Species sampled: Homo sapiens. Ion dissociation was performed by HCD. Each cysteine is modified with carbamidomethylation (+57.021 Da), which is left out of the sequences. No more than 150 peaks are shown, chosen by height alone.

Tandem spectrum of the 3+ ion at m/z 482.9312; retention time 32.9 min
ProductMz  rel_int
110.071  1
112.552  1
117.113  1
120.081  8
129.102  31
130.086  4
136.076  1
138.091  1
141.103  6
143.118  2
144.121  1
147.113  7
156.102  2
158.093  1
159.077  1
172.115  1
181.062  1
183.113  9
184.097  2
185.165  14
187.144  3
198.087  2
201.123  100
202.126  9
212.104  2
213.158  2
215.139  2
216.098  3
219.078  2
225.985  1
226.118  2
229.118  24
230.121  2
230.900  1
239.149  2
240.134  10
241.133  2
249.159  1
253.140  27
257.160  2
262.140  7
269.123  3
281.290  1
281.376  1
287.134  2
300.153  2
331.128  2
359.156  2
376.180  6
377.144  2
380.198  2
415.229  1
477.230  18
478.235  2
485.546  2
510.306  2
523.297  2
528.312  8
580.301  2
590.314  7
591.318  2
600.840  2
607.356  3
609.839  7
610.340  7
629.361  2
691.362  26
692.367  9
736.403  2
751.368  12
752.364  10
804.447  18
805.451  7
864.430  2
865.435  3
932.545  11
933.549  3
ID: [Carbamyl]-TGKANKITITNDK
Posterior probability: 0.90
Calculated mass: 1445.7838 Da
Intensity explained: 33%
Bond coverage: 8 of 12
Neutral mass: 1445.772 Da
Assignments: {"147.113": "y1", "262.140": "y2", "376.180": "y3", "477.230": "y4", "590.314": "y5", "691.362": "y6", "804.447": "y7", "932.545": "y8", "129.102": "y1-H2O", "130.086": "y1-NH3", "359.156": "y3-NH3", "257.160": "internal-GKA", "478.235": "y4 M+1", "591.318": "y5 M+1", "692.367": "y6 M+1", "805.451": "y7 M+1", "933.549": "y8 M+1"}